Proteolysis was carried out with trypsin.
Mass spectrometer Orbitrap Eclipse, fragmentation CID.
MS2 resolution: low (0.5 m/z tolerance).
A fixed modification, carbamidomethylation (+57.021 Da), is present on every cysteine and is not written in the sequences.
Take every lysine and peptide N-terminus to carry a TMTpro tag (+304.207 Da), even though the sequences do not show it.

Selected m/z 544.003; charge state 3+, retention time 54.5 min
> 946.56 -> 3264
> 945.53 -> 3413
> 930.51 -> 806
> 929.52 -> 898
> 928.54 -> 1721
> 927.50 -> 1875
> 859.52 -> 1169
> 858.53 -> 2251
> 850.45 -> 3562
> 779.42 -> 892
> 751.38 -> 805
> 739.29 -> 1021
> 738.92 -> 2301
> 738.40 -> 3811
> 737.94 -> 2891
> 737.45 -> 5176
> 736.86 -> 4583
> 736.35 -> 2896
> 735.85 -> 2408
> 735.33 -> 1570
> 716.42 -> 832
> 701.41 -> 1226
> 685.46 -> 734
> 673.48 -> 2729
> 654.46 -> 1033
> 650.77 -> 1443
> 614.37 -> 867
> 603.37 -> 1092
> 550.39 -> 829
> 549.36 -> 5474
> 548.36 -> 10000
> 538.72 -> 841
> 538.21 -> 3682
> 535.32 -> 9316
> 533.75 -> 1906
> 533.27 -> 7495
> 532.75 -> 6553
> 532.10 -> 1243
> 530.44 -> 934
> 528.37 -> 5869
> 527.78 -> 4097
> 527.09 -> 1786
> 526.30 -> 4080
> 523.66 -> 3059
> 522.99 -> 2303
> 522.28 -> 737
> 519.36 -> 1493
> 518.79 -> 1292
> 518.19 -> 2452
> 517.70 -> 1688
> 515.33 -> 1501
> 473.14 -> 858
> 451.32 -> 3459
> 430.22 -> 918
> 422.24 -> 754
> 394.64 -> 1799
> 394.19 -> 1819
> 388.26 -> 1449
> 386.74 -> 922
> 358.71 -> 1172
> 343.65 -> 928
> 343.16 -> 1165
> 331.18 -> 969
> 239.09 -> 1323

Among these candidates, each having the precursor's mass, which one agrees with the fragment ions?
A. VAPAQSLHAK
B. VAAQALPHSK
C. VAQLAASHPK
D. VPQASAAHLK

Answer: C

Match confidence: confident
Peak annotations:
* 451.32 = y1
* 548.36 = y2
* 685.46 = y3
* 422.24 = y5^2
* 603.37 = b3
* 716.42 = b4
* 394.19 = b5^2
* 858.53 = b6
* 945.53 = b7
* 530.44 = y2-18
* 538.21 = precursor-18^3
* 859.52 = b6 isotope